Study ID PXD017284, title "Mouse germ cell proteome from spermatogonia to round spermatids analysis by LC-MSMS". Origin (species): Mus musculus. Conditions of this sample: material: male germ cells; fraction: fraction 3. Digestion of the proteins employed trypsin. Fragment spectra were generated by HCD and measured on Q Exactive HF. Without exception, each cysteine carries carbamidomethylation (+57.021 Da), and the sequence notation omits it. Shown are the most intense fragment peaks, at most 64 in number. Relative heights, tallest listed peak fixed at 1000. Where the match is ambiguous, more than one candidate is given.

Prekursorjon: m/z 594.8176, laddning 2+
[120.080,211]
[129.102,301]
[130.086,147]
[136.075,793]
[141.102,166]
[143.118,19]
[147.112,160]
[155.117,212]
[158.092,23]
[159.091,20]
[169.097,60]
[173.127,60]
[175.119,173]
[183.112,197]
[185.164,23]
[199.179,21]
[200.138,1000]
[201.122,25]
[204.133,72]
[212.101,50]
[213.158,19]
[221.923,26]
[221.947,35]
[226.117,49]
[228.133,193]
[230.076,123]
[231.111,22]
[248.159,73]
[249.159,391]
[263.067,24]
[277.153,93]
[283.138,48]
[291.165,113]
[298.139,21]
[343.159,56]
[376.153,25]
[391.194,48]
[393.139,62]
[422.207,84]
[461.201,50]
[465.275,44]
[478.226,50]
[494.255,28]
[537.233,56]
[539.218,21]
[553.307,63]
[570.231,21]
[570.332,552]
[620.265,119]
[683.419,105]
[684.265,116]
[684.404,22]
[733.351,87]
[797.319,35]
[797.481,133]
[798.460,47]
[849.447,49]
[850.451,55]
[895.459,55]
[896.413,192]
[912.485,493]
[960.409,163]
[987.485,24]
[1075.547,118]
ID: IYNN[Deamidated]IPANLR
Estimated confidence: very likely
Runners-up: IYN[Deamidated]NIPANLR [long shot]
Mods: deamidation on N4 | Chemical formula: C53H85N15O16 | Calculated mass: 1187.6299 Da | Precursor mass error: -7.8 ppm | Bonds covered: 6 of 9 | Source protein: ATP-dependent clpX-like chaperone, mitochondrial (Clpx, Q9JHS4) | Protein positions: 202-211 | Observed mass: 1187.621 Da | Stretches of unproven order: P6-L9
Peaks accounted for (first sequence): 175.119 is y1 | 570.332 is y5 | 683.419 is y6 | 912.485 is y8 | 1075.547 is y9 | 277.153 is b2 | 391.194 is b3 | 158.092 is y1-NH3 | 553.307 is y5-NH3 | 895.459 is y8-NH3 | 249.159 is a2 | 283.138 is internal-PAN | 343.159 is internal-NN[Deamidated]I | 393.139 is internal-YNN[Deamidated] | 136.075 is imm Y